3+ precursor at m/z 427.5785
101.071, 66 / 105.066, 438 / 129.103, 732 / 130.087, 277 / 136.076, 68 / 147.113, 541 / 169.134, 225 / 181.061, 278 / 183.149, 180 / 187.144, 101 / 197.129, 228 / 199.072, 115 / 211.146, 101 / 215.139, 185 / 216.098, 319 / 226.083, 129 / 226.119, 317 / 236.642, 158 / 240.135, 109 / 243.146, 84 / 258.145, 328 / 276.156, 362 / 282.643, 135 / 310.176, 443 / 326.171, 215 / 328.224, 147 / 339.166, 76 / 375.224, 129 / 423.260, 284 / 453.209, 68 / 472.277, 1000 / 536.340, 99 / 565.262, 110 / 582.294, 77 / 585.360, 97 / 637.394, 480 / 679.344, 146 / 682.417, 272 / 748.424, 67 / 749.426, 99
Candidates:
- QDLNKPLPVEK: 99%
Modifications: none; Precursor mass error: +0.1 ppm; Protein: ATP synthase subunit alpha (atpA, P37808); Protein's organism: Bacillus subtilis; Observed mass: 1279.714 Da
Explained peaks:
ion	m/z
y1	147.11
y2	276.16
y3	375.22
y4	472.28
y4++	236.64
y5	585.36
y6	682.42
y1-H2O	129.10
y1-NH3	130.09
y2-H2O	258.15
b2-H2O	226.08
b3-H2O	339.17
b4-H2O	453.21
b5-NH3	582.29
b6-NH3	679.34
a1	101.07
a2	216.10
internal PV-CO	169.13
internal PL-CO	183.15
internal PV	197.13
internal PL	211.15
internal NK	243.15
internal PVE	326.17

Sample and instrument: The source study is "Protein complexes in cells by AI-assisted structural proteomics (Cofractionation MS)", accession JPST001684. The sample derives from Bacillus subtilis subsp. subtilis str. 168. Sample conditions: strain: 168. Protein digestion was performed with trypsin. Instrument used: Q Exactive.